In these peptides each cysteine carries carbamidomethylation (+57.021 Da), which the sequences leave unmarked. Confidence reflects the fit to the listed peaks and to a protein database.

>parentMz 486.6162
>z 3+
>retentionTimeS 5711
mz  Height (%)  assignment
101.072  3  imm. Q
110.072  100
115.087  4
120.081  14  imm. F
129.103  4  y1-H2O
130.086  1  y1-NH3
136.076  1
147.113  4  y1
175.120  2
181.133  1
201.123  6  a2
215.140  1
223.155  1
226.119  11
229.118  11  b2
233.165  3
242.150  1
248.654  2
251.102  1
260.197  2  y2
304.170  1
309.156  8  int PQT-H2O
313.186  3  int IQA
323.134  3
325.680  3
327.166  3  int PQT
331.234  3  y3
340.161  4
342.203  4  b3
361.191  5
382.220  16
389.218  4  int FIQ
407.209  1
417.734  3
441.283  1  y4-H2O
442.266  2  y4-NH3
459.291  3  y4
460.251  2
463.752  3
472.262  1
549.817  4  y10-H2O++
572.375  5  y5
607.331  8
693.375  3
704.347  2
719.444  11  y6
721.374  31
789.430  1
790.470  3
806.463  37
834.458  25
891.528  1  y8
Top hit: VEIPQTAFIQALK [high, 99%]
Chemical formula: C68H112N16O19 | Monoisotopic mass: 1456.8290 Da | Bond coverage: 9 of 12 | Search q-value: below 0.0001 | From protein: Elongation factor 4 (lepA, A1BAD7) | Precursor neutral mass: 1456.827 Da | Residues the ladder does not order: V1-E2, P4-Q5, T6-A7

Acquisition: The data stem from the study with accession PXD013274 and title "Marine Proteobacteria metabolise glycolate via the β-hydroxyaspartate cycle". The sample material stems from Paracoccus denitrificans PD1222. Conditions of this sample: strain: PD1222; material: cells; time: mid-exponential phase; extract: SDS lysate, tryptic peptides (SP3). The peptides come from proteins digested with trypsin. Which instrument? Q Exactive.